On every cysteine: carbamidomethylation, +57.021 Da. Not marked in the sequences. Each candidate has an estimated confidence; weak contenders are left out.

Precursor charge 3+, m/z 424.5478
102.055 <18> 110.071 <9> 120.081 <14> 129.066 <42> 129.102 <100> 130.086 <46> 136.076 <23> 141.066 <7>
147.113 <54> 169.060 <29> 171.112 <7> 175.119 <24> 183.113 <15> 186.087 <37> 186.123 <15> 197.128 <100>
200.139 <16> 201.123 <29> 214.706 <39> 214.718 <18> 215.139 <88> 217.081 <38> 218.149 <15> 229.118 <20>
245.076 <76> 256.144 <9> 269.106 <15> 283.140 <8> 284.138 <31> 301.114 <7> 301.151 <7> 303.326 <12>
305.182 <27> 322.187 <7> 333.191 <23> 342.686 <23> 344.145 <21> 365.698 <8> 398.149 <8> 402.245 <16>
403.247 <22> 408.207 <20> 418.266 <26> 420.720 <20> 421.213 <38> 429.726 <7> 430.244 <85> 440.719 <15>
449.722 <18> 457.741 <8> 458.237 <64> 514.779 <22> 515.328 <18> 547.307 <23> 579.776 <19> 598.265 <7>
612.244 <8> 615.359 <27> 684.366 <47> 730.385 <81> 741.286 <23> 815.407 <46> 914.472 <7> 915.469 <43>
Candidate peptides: {"IDEVMHEISAK": "99%"}
Molecular formula: C54H90N14O19S
Calculated mass: 1270.6227 Da
Bonds covered: 10 of 10
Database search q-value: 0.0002
Source protein: ATP synthase gamma chain (atpG, B9L7Y6)
Measured neutral mass: 1270.622 Da
Order not shown by the fragments: none
Assignments:
y1: 147.113
y2: 218.149
y3: 305.182
y4: 418.266
y5: 547.307
y6: 684.366
y6++: 342.686
y7: 815.407
y7++: 408.207
y8: 914.472
y8++: 457.741
y10++: 579.776
b2: 229.118
y1-H2O: 129.102
y1-NH3: 130.086
y2-H2O: 200.139
a2: 201.123
internal-DEV: 344.145
internal-MHE: 398.149
imm. E: 102.055
imm. H: 110.071

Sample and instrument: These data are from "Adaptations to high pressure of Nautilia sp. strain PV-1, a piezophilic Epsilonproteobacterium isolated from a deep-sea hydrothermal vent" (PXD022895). The material is from Nautilia sp. PV-1. Sample details: strain: PV-1; material: cells; genome: NZ_CP026530. The digestion used trypsin. The peptides were measured on Q Exactive HF.